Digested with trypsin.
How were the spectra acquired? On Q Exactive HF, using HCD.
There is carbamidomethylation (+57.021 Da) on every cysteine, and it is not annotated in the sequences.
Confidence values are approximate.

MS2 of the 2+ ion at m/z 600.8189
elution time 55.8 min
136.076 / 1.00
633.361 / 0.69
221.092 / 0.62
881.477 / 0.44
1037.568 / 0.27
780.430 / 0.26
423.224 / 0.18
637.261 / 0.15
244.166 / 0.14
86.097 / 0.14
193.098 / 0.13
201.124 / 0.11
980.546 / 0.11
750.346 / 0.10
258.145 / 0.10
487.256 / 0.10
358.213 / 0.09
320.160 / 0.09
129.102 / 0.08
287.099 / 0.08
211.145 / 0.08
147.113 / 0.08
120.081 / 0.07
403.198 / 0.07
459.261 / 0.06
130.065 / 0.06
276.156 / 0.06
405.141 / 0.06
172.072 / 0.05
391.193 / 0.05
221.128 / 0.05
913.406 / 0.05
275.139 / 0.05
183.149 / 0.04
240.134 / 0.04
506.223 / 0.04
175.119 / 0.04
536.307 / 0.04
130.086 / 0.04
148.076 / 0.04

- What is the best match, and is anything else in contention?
  YGVTFPLFEK (prob. 0.99)

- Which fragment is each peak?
  86.097 imm(L/I), 120.081 imm(F), 129.102 y1-H2O, 130.086 y1-NH3, 136.076 imm(Y), 147.113 y1, 183.149 internal PL-CO, 193.098 a2, 201.124 internal VT, 211.145 internal PL, 221.092 b2, 258.145 y2-H2O, 276.156 y2, 320.160 b3, 358.213 internal FPL, 403.198 b4-H2O, 423.224 y3, 459.261 internal TFPL, 487.256 internal PLFE, 536.307 y4, 633.361 y5, 780.430 y6, 881.477 y7, 980.546 y8, 1037.568 y9

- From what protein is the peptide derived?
  Hydroperoxy fatty acid reductase gpx1 (gpx1, P74250), residues 91 to 100.

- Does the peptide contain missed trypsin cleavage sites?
  Missed cleavages: none.

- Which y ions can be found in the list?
  y1, y2, y3, y4, y5, y6, y7, y8 and y9.